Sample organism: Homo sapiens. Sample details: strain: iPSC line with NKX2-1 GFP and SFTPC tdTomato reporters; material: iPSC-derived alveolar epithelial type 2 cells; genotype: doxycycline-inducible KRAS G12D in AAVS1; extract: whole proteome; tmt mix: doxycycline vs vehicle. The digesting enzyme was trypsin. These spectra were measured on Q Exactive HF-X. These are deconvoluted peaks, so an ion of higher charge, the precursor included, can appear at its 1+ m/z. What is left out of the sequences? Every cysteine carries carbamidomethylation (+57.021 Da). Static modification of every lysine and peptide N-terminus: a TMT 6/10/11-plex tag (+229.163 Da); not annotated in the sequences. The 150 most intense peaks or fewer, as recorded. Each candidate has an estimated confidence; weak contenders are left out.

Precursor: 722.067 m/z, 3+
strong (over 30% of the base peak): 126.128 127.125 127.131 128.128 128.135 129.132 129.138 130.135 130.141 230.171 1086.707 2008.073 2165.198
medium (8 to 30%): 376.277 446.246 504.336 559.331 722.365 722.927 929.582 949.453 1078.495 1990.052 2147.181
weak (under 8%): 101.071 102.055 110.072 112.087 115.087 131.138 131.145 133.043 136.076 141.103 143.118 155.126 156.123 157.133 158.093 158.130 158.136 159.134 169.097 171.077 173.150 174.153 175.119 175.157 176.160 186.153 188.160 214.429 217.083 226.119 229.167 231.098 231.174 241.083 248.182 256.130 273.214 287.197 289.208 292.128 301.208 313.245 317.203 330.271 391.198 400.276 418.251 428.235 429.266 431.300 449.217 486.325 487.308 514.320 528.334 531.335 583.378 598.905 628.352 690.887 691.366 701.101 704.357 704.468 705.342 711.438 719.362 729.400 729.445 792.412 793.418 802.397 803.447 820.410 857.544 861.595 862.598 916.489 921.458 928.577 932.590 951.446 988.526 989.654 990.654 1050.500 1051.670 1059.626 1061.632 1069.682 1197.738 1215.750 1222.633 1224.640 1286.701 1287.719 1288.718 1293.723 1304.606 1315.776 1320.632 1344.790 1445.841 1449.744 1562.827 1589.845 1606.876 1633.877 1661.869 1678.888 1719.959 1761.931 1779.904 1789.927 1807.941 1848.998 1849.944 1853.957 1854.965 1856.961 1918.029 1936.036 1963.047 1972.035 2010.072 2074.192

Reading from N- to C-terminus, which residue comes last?
It is lysine (K).

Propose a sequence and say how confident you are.
SEICTEEPQKQK (very high, 99%)

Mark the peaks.
101.07 (immonium Q); 102.06 (immonium E); 126.13 (reporter ion); 127.13 (reporter ion); 127.13 (reporter ion); 128.13 (reporter ion); 128.14 (reporter ion); 129.13 (reporter ion); 129.14 (reporter ion); 130.14 (reporter ion); 130.14 (reporter ion); 131.14 (reporter ion); 131.15 (reporter ion); 133.04 (immonium C(cam)); 230.17 (intact tag); 231.17 (intact tag iso1); 289.21 (a1); 317.20 (b1); 376.28 (y1); 418.25 (a2); 428.24 (b2-H2O); 431.30 (y3++); 446.25 (b2); 486.33 (y2-H2O); 487.31 (y2-NH3); 504.34 (y2); 531.34 (a3); 559.33 (b3); 583.38 (int. PQK); 691.37 (a4); 711.44 (int. PQKQ); 719.36 (b4); 792.41 (a5); 802.40 (b5-H2O); 803.45 (y9++); 820.41 (b5); 861.60 (y3); 862.60 (y3 iso1); 921.46 (a6); 949.45 (b6); 989.65 (y4); 990.65 (y4 iso1); 1050.50 (a7); 1069.68 (y5-NH3); 1078.50 (b7); 1086.71 (y5); 1197.74 (y6-H2O); 1215.75 (y6); 1344.79 (y7); 1445.84 (y8)

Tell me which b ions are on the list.
b1, b2, b3, b4, b5, b6 and b7.

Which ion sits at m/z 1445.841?
Ion y8 is the peak at m/z 1445.841: the last 8 residues (TEEPQKQK), charge 1+.

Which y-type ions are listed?
y1, y2, y3, y4, y5, y6, y7, y8 and y9.

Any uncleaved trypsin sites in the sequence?
1 found, after K10.